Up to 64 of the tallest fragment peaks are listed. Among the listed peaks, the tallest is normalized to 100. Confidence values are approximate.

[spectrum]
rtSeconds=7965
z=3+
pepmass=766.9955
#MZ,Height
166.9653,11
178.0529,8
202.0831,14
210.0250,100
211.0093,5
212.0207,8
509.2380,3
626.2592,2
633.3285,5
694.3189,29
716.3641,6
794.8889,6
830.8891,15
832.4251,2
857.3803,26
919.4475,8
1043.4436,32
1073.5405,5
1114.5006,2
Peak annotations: y4 509.2380 | y6 +GQ 694.3189 | y7 +Y 857.3803 | y9 +GE 1043.4436 | y10 +A 1114.5006 | b2 +SN 202.0831 | b5 +FNY 626.2592
Candidate sequences:
#1 SNFNYGMVTGNAGEYGQC[+57.0215]TTK (confidence 0.90)
Formula: C96H143N27O35S2
Precursor error: -1.5 ppm
Intensity explained: 38%
Bonds covered: 7 of 20
From protein: Endonuclease I (endA, Q88HI2)
Residues: 139-159
Organism: Pseudomonas putida
Order not shown by the fragments: S1-N2, F3-Y5, G6-N11, G13-E14, G16-Q17, C18-K21

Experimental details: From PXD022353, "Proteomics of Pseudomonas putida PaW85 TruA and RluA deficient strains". Sample from Pseudomonas putida KT2440. The sample: strain: PaW85 (KT2440 isogenic); material: whole cells; genotype: wild type; medium: M9 glucose + casamino acids; time: mid-log phase. Digested with trypsin. The instrument was LTQ Orbitrap XL.